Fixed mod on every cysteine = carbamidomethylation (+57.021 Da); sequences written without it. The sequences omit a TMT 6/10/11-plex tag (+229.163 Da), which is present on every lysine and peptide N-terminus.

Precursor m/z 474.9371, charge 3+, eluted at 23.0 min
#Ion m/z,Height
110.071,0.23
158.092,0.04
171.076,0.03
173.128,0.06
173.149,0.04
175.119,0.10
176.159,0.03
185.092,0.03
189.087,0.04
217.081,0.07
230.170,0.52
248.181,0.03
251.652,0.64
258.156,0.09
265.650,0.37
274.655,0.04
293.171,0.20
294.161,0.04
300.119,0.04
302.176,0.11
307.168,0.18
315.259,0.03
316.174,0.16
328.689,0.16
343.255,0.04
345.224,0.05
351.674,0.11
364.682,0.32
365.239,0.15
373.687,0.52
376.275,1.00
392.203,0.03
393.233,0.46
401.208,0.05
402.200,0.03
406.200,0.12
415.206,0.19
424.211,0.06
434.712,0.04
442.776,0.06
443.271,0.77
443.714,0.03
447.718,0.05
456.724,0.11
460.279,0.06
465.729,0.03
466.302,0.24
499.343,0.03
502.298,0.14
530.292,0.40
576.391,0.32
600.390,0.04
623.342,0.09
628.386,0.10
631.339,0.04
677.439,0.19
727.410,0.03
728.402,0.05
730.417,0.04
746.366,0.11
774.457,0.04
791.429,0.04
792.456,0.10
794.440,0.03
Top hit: YHTDTTVK
Confidence in the match: 0.98
Other candidates: none close
Calculated mass: 1421.7920 Da; Share of listed intensity explained: 58%; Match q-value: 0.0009; Cleavage: one end was not made by the enzyme; Order not shown by the fragments: T6-V7
Assignments: imm(H) at 110.07, int TD-CO at 189.09, int TD at 217.08, whole tag at 230.17, b2^2+ at 265.65, b3-H2O^2+ at 307.17, b3^2+ at 316.17, b4-H2O^2+ at 364.68, a1 at 365.24, b4^2+ at 373.69, y1 at 376.28, b1 at 393.23, b5-H2O^2+ at 415.21, b5^2+ at 424.21, b6-H2O^2+ at 465.73, a2 at 502.30, b2 at 530.29, y3 at 576.39, b3 at 631.34, y4 at 677.44, b4 at 746.37, y5-H2O at 774.46

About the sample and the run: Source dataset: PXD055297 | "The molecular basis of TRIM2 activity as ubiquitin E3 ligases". The study's record names Homo sapiens and Mus musculus. The sample: method: TMT isobaric labelling, high pH reversed-phase fractionation, nanoLC-MS/MS DDA; fraction: fraction 10. The protease used was trypsin. These are HCD spectra.